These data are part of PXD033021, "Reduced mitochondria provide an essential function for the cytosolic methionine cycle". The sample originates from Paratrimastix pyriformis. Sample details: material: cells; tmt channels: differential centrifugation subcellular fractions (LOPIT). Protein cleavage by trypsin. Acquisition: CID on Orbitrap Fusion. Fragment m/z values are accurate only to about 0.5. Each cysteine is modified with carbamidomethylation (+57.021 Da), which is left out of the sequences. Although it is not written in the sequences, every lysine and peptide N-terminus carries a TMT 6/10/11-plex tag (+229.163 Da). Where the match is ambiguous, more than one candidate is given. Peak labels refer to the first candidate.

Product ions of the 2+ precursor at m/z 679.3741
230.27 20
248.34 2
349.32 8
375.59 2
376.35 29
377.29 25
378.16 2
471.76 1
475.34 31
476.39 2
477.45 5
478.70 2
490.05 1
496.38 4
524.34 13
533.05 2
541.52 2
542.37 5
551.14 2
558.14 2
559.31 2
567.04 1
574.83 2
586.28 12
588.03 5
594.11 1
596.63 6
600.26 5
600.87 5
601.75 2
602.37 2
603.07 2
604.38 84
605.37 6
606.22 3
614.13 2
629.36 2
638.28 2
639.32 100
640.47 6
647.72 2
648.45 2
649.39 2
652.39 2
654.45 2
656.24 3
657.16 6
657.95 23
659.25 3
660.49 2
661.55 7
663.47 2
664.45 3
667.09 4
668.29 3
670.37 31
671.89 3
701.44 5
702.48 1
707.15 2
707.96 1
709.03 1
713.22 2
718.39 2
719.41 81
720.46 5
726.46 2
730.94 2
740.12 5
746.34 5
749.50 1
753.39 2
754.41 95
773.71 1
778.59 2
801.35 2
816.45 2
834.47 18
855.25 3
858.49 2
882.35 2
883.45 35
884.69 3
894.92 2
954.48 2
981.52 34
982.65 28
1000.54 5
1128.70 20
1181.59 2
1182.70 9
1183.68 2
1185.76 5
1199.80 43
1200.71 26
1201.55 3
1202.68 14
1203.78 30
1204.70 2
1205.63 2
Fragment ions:
ion	m/z
y1 +K	376.35
y2 +V	475.34
y3 +Q[Deamidated]	604.38
y4 +D	719.41
y5 +D	834.47
y6 +F	981.52
b1 +F	377.29
b2 +F	524.34
b3 +D	639.32
b4 +D	754.41
b5 +Q[Deamidated]	883.45
y3-H2O	586.28
y4-H2O	701.44
y5-H2O	816.45
a1	349.32
a2	496.38
a4	726.46
a6	954.48
precursor-H2O++	670.37
b1 M+1	378.16
y2 M+1	476.39
y3 M+1	605.37
b3 M+1	640.47
y4 M+1	720.46
Peptide: FFDDQ[Deamidated]VK
Confidence: 99%
Modifications: deamidation on Q5 | Precursor mass error: +0.4 ppm | Explained intensity: 62% | Protein's organism: Paratrimastix pyriformis | Residues the ladder does not order: none